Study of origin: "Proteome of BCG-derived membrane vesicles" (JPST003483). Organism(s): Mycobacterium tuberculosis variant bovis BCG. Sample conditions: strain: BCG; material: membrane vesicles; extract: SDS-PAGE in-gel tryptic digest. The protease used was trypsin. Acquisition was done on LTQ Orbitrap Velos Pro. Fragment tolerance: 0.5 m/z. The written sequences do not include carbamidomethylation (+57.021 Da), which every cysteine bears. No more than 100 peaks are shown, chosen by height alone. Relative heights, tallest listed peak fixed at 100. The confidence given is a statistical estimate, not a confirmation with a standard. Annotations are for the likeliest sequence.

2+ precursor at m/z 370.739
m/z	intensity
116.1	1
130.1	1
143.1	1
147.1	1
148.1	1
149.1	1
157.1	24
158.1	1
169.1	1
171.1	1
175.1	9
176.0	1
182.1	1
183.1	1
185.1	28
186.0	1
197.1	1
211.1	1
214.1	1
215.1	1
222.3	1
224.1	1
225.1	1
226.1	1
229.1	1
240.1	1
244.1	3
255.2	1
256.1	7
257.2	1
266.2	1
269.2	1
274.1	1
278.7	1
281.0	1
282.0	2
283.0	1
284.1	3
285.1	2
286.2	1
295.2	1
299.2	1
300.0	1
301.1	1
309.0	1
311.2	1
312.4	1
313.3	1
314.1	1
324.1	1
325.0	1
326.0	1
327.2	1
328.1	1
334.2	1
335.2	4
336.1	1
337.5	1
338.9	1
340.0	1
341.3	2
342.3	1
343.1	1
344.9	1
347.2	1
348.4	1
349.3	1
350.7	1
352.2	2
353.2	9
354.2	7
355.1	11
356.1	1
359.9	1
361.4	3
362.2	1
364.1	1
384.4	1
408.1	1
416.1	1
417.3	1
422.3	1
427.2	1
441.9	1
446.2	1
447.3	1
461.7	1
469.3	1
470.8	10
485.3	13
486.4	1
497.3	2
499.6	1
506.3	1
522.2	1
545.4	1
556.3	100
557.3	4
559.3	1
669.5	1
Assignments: 244.1 [y2], 485.3 [y4], 556.3 [y5], 335.2 [y6^2], 185.1 [b2], 256.1 [b3], 497.3 [b5], 157.1 [a2], 486.4 [y4+i], 557.3 [y5+i]
Likeliest peptide: ALALQPK
P(correct): 0.99
Modified residues: none
Calculated mass: 739.4592 Da
Share of listed intensity explained: 66%
Cleavages seen: 4 of 6
Source protein: Oligopeptide transport ATP-binding protein OppD (oppD, P9WQJ5)
Protein positions: 513-519
Species: Mycobacterium tuberculosis
Measured neutral mass: 739.463 Da
Order not fixed by the main ion series: L4-Q5, P6-K7